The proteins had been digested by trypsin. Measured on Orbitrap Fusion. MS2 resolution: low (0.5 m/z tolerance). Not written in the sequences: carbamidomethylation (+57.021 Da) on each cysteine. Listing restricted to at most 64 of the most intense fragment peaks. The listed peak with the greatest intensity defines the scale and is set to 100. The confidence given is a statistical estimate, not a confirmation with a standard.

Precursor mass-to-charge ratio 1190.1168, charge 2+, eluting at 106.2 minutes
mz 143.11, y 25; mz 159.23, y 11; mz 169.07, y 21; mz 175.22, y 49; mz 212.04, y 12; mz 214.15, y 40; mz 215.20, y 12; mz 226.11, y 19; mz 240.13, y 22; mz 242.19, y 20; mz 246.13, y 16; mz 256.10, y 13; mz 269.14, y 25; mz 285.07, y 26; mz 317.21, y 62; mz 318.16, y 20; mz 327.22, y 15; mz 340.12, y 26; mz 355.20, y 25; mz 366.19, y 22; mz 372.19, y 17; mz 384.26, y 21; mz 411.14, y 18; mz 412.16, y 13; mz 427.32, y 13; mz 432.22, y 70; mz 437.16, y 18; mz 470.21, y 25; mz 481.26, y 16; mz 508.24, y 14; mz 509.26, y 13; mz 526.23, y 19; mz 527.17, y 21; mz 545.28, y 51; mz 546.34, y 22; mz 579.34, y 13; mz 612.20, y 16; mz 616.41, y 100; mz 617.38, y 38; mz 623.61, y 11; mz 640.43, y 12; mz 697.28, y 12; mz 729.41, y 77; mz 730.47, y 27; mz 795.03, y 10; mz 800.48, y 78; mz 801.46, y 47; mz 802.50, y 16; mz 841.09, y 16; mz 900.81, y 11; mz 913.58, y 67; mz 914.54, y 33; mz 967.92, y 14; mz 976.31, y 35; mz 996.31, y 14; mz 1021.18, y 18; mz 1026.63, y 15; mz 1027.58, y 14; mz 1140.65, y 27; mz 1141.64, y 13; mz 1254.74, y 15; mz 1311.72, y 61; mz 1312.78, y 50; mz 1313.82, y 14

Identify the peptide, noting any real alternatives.
AAAASGPAGEDGLGNNLLALAIDAAR
Certainty: firm, 99%

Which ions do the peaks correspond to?
b2 at 143.11; y1 at 175.22; b3 at 214.15; y2 at 246.13; b4 at 285.07; y3 at 317.21; b5 at 372.19; b6-18 at 411.14; y4 at 432.22; b7-18 at 508.24; b7 at 526.23; y5 at 545.28; y5 iso1 at 546.34; b8-18 at 579.34; y6 at 616.41; y6 iso1 at 617.38; y7 at 729.41; y7 iso1 at 730.47; y8 at 800.48; y8 iso1 at 801.46; y9 at 913.58; y9 iso1 at 914.54; y20(2+) at 976.31; y10 at 1026.63; y11 at 1140.65; y11 iso1 at 1141.64; y12 at 1254.74; y13 at 1311.72; y13 iso1 at 1312.78